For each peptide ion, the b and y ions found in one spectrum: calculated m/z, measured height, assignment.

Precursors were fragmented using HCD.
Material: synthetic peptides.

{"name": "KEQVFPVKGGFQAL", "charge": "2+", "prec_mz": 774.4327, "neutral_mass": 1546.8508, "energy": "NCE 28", "mz_values": [132.1019,203.1390,258.1448,331.1976,386.2034,485.2718,592.3090,632.3402,708.8853,720.4039,729.3930,819.4723,828.4614,916.5251,956.5564,1013.5778,1063.5935,1070.5994,1162.6619,1217.6677,1290.7205,1419.7631], "intensity_values": [844,688,1467,685,1737,3892,423,8042,3481,2517,447,447,2507,10000,1327,390,5430,307,1316,912,905,599], "label": ["y(1)","y(2)","b(2)","y(3)","b(3)","b(4)","y(6)","b(5)","b(13) 2+","y(7)","b(6)","y(8)","b(7)","y(9)","b(8)","b(9)","y(10)","b(10)","y(11)","b(11)","y(12)","y(13)"]}

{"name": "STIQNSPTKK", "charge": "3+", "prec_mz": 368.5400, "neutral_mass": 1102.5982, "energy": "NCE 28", "mz_values": [147.1128,189.0870,237.1577,275.2078,280.6738,337.6952,376.2554,401.7245,430.2296,458.2665,473.3082,508.7904,544.2725,560.3402,674.3832,802.4418], "intensity_values": [3557,3977,930,1782,820,442,1403,3647,496,10000,8579,912,418,3342,9346,4463], "label": ["y(1)","b(2)","y(4) 2+","y(2)","y(5) 2+","y(6) 2+","y(3)","y(7) 2+","b(4)","y(8) 2+","y(4)","y(9) 2+","b(5)","y(5)","y(6)","y(7)"]}

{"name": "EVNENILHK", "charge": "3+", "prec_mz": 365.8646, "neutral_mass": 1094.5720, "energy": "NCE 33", "mz_values": [147.1128,199.1315,229.1183,255.6736,284.1717,312.6950,343.1612,377.2163,397.2558,434.2378,510.3398,624.3828,753.4254,867.4683], "intensity_values": [6157,389,463,381,10000,354,526,625,6636,403,2715,2903,1237,442], "label": ["y(1)","y(3) 2+","b(2)","y(4) 2+","y(2)","y(5) 2+","b(3)","y(6) 2+","y(3)","y(7) 2+","y(4)","y(5)","y(6)","y(7)"]}

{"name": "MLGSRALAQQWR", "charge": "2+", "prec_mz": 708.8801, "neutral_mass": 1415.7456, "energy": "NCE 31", "mz_values": [175.1190,245.1318,302.1533,361.1983,464.7553,489.2568,514.7911,528.7845,545.2864,586.8178,616.3235,617.3154,621.8242,688.3525,729.4076,800.4447,801.4366,872.4737,928.5033,1028.5748,1056.5619,1242.6412], "intensity_values": [10000,3855,1575,1575,1099,2139,717,1259,3848,1771,1175,2878,1233,7583,2585,2496,4929,7227,3794,1600,6519,4641], "label": ["y(1)","b(2)","b(3)","y(2)","b(9) 2+","y(3)","y(8) 2+","b(10) 2+","b(5)","y(10) 2+","b(6)","y(4)","b(11) 2+","y(5)","b(7)","b(8)","y(6)","y(7)","b(9)","y(8)","b(10)","b(11)"]}

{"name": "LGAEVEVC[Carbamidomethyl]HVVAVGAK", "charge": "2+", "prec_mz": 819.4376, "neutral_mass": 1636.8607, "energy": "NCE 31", "mz_values": [147.1128,171.1128,218.1499,242.1499,275.1714,371.1925,374.2398,445.2769,544.3453,599.3035,643.4138,780.4727,940.5033,1039.5717,1094.5299,1168.6143,1264.6354,1267.6827], "intensity_values": [5103,1580,1080,10000,4937,5278,1287,1748,1777,1201,1377,3425,6694,4431,1306,5835,1372,1195], "label": ["y(1)","b(2)","y(2)","b(3)","y(3)","b(4)","y(4)","y(5)","y(6)","b(6)","y(7)","y(8)","y(9)","y(10)","b(10)","y(11)","b(12)","y(12)"]}

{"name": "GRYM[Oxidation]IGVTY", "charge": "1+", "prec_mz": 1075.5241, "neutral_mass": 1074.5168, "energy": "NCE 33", "mz_values": [214.1299,283.1288,377.1932,524.2286,552.3028,694.3341,894.4502], "intensity_values": [10000,4990,6094,2070,1722,2025,4175], "label": ["b(2)","y(2)","b(3)","b(4)","y(5)","b(6)","b(8)"]}

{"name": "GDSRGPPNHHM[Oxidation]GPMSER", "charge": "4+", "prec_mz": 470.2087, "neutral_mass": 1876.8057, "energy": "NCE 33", "mz_values": [173.0557,175.1190,208.5981,237.1088,285.6352,304.1616,310.1471,334.1616,352.4970,391.1936,401.5089,412.1755,416.1888,420.5160,452.8669,459.7125,469.2082,473.2103,480.7049,522.2341,528.2419,549.2344,569.2597,570.2631,601.7596,606.2559,607.6021,619.2868,630.2703,654.7822,676.3083,781.3588,823.3437,918.4177,960.4026], "intensity_values": [641,3218,106,240,2634,1231,798,432,381,10000,709,135,1497,963,122,897,134,6182,1076,3276,3477,1288,955,621,545,513,302,1575,2263,1121,1735,1125,1276,2211,739], "label": ["b(2)","y(1)","b(4) 2+","b(5) 2+","b(6) 2+","y(2)","y(5) 2+","b(7) 2+","b(10) 3+","y(3)","b(11) 3+","y(7) 2+","b(4)","b(12) 3+","b(13) 3+","b(9) 2+","y(12) 3+","b(5)","y(8) 2+","y(4)","b(10) 2+","y(9) 2+","y(15) 3+","b(6)","b(11) 2+","y(10) 2+","y(16) 3+","y(5)","b(12) 2+","y(11) 2+","y(6)","b(8)","y(7)","b(9)","y(8)"]}

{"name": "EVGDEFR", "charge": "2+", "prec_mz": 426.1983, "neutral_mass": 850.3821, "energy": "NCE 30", "mz_values": [175.1190,229.1183,283.6321,312.1428,322.1874,361.6770,451.2299,566.2569,623.2784,722.3468], "intensity_values": [1307,355,221,59,2722,128,3889,1017,10000,321], "label": ["y(1)","b(2)","y(4) 2+","y(5) 2+","y(2)","y(6) 2+","y(3)","y(4)","y(5)","y(6)"]}

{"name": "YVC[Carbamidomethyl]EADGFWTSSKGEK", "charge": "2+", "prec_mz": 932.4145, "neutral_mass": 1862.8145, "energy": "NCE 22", "mz_values": [147.1128,333.1768,423.1697,635.3359,736.3835,738.2763,801.3486,922.4629,942.3662,1126.5527,1241.5797,1312.6168], "intensity_values": [581,844,783,1170,961,6006,10000,3381,769,6411,2451,2102], "label": ["y(1)","y(3)","b(3)","y(6)","y(7)","b(6)","y(14) 2+","y(8)","b(8)","y(10)","y(11)","y(12)"]}

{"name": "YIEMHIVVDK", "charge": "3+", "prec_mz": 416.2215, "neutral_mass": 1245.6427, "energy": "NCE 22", "mz_values": [147.1128,262.1397,277.1547,337.6520,355.7134,361.2082,394.1940,406.1973,421.2336,460.2766,485.7549,542.2970,573.3607,674.2966,710.4196,787.3807,841.4600,886.4492,970.5026], "intensity_values": [1550,1421,1735,227,2930,1188,191,417,2307,2032,10000,8521,1516,474,2842,164,850,241,436], "label": ["y(1)","y(2)","b(2)","b(5) 2+","y(6) 2+","y(3)","b(6) 2+","b(3)","y(7) 2+","y(4)","y(8) 2+","y(9) 2+","y(5)","b(5)","y(6)","b(6)","y(7)","b(7)","y(8)"]}

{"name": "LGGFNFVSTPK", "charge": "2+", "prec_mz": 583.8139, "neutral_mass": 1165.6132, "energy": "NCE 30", "mz_values": [147.1128,171.1128,228.1343,244.1656,345.2133,375.2027,396.7162,432.2453,470.2504,489.2456,498.7611,527.2719,531.3137,636.3140,678.3821,792.4250,923.4622,939.4935,996.5149,1053.5364], "intensity_values": [657,3477,2715,5684,1830,491,135,3333,301,391,63,154,3584,351,3647,6875,145,1578,4746,10000], "label": ["y(1)","b(2)","b(3)","y(2)","y(3)","b(4)","y(7) 2+","y(4)","y(8) 2+","b(5)","y(9) 2+","y(10) 2+","y(5)","b(6)","y(6)","y(7)","b(9)","y(8)","y(9)","y(10)"]}

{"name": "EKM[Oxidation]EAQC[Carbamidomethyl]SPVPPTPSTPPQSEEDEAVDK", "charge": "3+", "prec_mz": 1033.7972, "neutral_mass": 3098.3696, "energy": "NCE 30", "mz_values": [147.1128,262.1397,361.2082,405.1802,432.2453,561.2878,588.7548,605.2599,623.7753,637.2812,672.3017,676.3148,722.8256,733.3185,736.3314,805.3574,814.8679,865.3918,893.3492,913.9182,934.4000,962.4445,980.3812,1021.4320,1077.4340,1149.4906,1176.5023,1246.5433,1343.5962,1444.6438,1471.6555,1628.7286], "intensity_values": [475,1091,361,66,505,450,83,97,551,108,5352,94,335,247,71,203,887,88,104,108,104,10000,458,450,206,105,2744,823,2393,235,325,625], "label": ["y(1)","y(2)","y(3)","b(3)","y(4)","y(5)","b(10) 2+","b(5)","y(11) 2+","b(11) 2+","y(12) 2+","y(6)","y(13) 2+","b(6)","b(13) 2+","y(7)","y(15) 2+","y(16) 2+","b(7)","y(17) 2+","y(8)","y(18) 2+","b(8)","y(9)","b(9)","y(10)","b(10)","y(11)","y(12)","y(13)","b(13)","y(15)"]}